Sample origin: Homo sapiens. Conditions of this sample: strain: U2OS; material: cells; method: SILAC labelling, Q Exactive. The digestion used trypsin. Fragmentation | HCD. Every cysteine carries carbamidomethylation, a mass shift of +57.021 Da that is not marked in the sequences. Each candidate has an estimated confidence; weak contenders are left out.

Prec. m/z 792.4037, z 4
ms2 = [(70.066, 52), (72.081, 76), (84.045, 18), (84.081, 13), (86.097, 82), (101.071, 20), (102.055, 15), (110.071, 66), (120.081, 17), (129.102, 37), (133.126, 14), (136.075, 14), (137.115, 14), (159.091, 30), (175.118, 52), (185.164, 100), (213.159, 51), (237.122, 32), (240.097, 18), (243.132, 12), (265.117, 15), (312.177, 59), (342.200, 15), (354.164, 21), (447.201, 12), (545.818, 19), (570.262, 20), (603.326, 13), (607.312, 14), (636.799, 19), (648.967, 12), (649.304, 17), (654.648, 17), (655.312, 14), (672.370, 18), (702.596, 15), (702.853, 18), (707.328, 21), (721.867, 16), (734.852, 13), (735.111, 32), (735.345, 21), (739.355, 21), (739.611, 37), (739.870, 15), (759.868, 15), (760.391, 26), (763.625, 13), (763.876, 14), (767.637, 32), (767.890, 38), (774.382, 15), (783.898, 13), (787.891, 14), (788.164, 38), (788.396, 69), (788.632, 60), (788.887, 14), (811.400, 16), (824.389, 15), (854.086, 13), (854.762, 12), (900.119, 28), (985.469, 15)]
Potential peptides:
  VLEQHKLNKDQWEERIQVWHEEHR [0.99]
Calculated mass: 3165.5857 Da; Precursor mass error: +0.0 ppm; Explained intensity: 55%; From protein: Moesin (MSN, P26038); Position in protein: 157-180; Taxon: Homo sapiens; Measured neutral mass: 3165.586 Da
Annotation: 72.08 is immonium V, 84.05 is immonium E-18, 84.08 is immonium K-17, 86.10 is immonium L/I, 101.07 is immonium Q, 102.06 is immonium E, 110.07 is immonium H, 159.09 is immonium W, 175.12 is y(1), 185.16 is a(2), 213.16 is b(2), 243.13 is int. LE, 312.18 is y(2), 342.20 is b(3), 354.16 is y(5)^2, 447.20 is y(6)^2, 545.82 is b(9)^2, 570.26 is y(4), 603.33 is b(10)^2, 607.31 is b(5), 654.65 is y(14)^3, 707.33 is y(5), 759.87 is y(11)^2, 760.39 is b(12)^2, 767.64 is y(23)^4, 767.89 is y(23)^4 isotope, 787.89 is parent-18^4, 811.40 is y(18)^3, 824.39 is y(12)^2, 854.09 is y(19)^3, 985.47 is y(22)^3